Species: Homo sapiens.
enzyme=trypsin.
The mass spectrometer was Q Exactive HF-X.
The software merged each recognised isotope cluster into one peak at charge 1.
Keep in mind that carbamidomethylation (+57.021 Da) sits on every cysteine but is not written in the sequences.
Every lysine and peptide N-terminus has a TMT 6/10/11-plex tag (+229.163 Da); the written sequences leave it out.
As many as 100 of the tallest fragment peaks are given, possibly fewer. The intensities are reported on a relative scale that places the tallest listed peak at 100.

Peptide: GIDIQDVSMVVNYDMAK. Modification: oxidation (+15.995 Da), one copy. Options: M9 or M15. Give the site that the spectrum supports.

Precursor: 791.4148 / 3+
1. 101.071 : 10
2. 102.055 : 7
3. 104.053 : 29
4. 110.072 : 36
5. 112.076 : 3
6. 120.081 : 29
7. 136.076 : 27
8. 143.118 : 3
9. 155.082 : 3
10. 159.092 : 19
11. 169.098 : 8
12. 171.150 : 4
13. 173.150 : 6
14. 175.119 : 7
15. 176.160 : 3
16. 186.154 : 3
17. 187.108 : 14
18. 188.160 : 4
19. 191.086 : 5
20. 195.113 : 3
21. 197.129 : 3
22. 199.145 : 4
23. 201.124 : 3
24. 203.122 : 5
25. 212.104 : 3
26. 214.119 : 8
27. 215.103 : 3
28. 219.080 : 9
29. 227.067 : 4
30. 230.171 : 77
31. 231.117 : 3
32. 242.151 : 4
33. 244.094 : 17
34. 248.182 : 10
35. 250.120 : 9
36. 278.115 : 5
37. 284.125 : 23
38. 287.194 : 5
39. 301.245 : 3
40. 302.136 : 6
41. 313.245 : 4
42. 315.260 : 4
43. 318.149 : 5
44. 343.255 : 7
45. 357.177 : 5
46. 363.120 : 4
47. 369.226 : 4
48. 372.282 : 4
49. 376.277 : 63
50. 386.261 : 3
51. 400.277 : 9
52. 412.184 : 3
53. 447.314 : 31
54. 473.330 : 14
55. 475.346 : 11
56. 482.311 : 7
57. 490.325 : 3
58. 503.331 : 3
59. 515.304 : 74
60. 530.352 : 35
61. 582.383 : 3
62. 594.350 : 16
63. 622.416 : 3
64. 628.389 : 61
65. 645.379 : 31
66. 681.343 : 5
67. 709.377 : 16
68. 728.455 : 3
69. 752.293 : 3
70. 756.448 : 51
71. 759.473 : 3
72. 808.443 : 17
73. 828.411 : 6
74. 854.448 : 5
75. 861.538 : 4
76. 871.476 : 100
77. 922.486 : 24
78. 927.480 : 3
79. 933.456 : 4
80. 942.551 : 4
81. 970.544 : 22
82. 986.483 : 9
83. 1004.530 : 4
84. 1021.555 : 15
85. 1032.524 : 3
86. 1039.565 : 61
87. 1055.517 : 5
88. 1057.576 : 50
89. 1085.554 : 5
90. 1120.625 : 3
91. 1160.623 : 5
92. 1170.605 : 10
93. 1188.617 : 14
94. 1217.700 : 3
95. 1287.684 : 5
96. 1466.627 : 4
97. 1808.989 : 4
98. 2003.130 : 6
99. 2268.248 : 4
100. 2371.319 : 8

M15 is the site: GIDIQDVSMVVNYDM(+15.99)AK. Modification at M15 explains y3 at 594.350, y4 at 709.377 and b9 at 1188.617; modification at M9 does not.

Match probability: 0.99
Fragment annotation:
101.071 → imm. Q
104.053 → imm. M
136.076 → imm. Y
169.098 → internal VS-18
171.150 → internal VV-28
187.108 → internal VS
191.086 → internal SM-28
199.145 → internal VV
203.122 → internal MV-28
214.119 → internal VN
215.103 → internal DV
219.080 → internal SM
230.171 → whole tag
231.117 → internal MV
242.151 → internal IQ
244.094 → internal QD
250.120 → internal NY-28
278.115 → internal NY
284.125 → internal DVS-18
287.194 → b1
302.136 → internal DVS
318.149 → internal VSM
357.177 → internal DIQ
372.282 → a2
376.277 → y1
400.277 → b2
447.314 → y2
515.304 → b3
530.352 → y3-64
594.350 → y3
628.389 → b4
645.379 → y4-64
709.377 → y4
728.455 → a5
756.448 → b5
808.443 → y5-64
854.448 → b6-17
871.476 → b6
922.486 → y6-64
942.551 → a7
970.544 → b7
986.483 → y6
1021.555 → y7-64
1039.565 → b8-18
1057.576 → b8
1085.554 → y7
1120.625 → y8-64
1160.623 → a9
1170.605 → b9-18
1188.617 → b9
1287.684 → b10